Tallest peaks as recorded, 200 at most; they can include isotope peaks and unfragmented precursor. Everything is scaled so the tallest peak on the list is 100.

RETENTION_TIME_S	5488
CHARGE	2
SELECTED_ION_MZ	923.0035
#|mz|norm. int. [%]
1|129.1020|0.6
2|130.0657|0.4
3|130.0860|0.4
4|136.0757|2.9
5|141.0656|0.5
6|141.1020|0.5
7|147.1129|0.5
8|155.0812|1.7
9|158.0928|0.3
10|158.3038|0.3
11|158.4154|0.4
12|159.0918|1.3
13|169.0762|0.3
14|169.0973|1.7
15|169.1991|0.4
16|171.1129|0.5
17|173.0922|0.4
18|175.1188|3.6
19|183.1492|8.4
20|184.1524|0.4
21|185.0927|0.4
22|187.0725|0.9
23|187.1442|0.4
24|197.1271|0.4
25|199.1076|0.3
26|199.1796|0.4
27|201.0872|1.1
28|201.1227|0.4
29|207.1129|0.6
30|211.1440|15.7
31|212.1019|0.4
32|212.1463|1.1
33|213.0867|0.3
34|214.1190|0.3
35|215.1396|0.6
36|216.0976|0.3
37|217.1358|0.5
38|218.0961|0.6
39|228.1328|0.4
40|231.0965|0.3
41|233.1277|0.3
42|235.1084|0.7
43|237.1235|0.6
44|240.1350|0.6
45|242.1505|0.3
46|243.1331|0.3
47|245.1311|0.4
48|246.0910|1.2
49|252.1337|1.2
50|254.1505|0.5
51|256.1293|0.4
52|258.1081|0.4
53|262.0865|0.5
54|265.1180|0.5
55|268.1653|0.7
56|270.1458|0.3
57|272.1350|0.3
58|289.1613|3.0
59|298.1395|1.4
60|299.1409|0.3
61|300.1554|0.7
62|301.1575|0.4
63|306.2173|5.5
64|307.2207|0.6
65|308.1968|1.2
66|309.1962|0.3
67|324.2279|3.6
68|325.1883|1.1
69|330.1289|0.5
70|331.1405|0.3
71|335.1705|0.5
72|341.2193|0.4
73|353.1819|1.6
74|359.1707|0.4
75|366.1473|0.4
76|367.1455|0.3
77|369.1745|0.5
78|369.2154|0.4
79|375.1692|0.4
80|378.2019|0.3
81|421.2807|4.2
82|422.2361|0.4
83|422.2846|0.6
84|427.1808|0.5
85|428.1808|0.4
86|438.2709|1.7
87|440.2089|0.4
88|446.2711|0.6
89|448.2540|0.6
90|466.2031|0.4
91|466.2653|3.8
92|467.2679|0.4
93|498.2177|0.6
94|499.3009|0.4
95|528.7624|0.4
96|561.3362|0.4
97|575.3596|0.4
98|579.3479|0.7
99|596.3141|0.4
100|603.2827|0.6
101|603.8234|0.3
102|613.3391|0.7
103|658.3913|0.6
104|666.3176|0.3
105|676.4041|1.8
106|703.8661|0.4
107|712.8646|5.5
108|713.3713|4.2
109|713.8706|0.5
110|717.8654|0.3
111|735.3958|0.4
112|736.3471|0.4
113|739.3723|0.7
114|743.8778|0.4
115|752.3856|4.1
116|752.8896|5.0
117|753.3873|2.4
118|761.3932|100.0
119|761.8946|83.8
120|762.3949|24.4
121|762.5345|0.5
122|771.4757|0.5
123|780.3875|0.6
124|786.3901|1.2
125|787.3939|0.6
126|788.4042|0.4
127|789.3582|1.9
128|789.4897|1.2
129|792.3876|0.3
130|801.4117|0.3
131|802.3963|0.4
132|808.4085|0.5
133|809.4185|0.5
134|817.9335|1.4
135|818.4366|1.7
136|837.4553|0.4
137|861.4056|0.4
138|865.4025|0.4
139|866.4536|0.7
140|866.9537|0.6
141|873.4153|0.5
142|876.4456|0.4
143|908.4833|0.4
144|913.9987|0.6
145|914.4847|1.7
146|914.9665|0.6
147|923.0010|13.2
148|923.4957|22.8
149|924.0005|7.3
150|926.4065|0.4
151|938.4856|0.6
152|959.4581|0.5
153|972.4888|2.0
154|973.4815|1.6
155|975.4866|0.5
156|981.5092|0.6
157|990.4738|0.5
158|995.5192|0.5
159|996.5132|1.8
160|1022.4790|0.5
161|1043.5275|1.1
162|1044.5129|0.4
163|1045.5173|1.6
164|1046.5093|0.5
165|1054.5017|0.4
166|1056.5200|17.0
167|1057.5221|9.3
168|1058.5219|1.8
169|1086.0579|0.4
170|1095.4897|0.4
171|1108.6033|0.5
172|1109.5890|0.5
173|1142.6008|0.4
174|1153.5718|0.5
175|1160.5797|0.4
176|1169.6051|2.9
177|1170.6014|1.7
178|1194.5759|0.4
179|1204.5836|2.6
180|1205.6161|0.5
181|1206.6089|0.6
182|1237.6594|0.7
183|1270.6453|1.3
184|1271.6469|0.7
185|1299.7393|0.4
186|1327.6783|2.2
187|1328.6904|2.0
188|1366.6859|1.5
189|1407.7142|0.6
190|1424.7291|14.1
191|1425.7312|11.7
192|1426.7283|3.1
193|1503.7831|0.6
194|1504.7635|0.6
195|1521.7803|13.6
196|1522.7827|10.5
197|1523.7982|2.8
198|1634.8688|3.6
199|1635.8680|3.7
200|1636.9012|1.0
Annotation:
| m/z | ion |
|---|---|
| 175.1188 | y1 |
| 289.1613 | y2 |
| 603.2827 | y5 |
| 789.3582 | y6 |
| 1056.5200 | y9 |
| 528.7624 | y9^2 |
| 1169.6051 | y10 |
| 1270.6453 | y11 |
| 1327.6783 | y12 |
| 1424.7291 | y13 |
| 712.8646 | y13^2 |
| 1521.7803 | y14 |
| 761.3932 | y14^2 |
| 1634.8688 | y15 |
| 817.9335 | y15^2 |
| 866.4536 | y16^2 |
| 211.1440 | b2 |
| 324.2279 | b3 |
| 421.2807 | b4 |
| 575.3596 | b6 |
| 676.4041 | b7 |
| 789.4897 | b8 |
| 158.0928 | y1-NH3 |
| 272.1350 | y2-NH3 |
| 703.8661 | y13-H2O^2 |
| 1504.7635 | y14-NH3 |
| 752.3856 | y14-H2O^2 |
| 306.2173 | b3-H2O |
| 658.3913 | b7-H2O |
| 771.4757 | b8-H2O |
| 183.1492 | a2 |
| 913.9987 | precursor-H2O^2 |
| 914.4847 | precursor-NH3^2 |
| 923.0010 | precursor^2 |
| 155.0812 | internal PG |
| 171.1129 | internal GL |
| 173.0922 | internal AE-CO |
| 187.1442 | internal TL-CO |
| 197.1271 | internal TL-H2O |
| 201.0872 | internal AE |
| 215.1396 | internal TL |
| 252.1337 | internal PPG |
| 256.1293 | internal PGT |
| 268.1653 | internal LPG |
| 308.1968 | internal PLP |
| 353.1819 | internal PPGT |
| 369.2154 | internal PGTL |
| 466.2653 | internal PPGTL |
| 159.0918 | W immonium |
| 184.1524 | a2 isotope |
| 212.1463 | b2 isotope |
| 307.2207 | b3-H2O isotope |
| 422.2846 | b4 isotope |
| 467.2679 | internal PPGTL isotope |
| 713.3713 | y13^2 isotope |
| 713.8706 | y13^2 2nd isotope |
| 752.8896 | y14-H2O^2 isotope |
| 753.3873 | y14-H2O^2 2nd isotope |
| 761.8946 | y14^2 isotope |
| 762.3949 | y14^2 2nd isotope |
| 818.4366 | y15^2 isotope |
| 866.9537 | y16^2 isotope |
| 923.4957 | precursor^2 isotope |
| 924.0005 | precursor^2 2nd isotope |
| 1057.5221 | y9 isotope |
| 1058.5219 | y9 2nd isotope |
| 1170.6014 | y10 isotope |
| 1271.6469 | y11 isotope |
| 1328.6904 | y12 isotope |
| 1425.7312 | y13 isotope |
| 1426.7283 | y13 2nd isotope |
| 1522.7827 | y14 isotope |
| 1523.7982 | y14 2nd isotope |
| 1635.8680 | y15 isotope |
Candidate: LPLPPGTLPGLWNAENR
Match probability: 0.99
Modified residues: none
Molecular formula: C85H133N23O23
Theoretical neutral mass: 1843.9945 Da
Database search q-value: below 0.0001
From protein: Propionyl-CoA synthetase (Pden_2225, A1B473)
Neutral mass: 1843.992 Da
Order not fixed by the main ion series: P9-L11, N13-E15

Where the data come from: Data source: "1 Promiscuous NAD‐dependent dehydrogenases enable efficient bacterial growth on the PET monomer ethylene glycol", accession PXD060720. Species: Paracoccus denitrificans SD1. Experimental condition: material: cells. The proteins underwent trypsin digestion. Instrument: Orbitrap Exploris 480, HCD.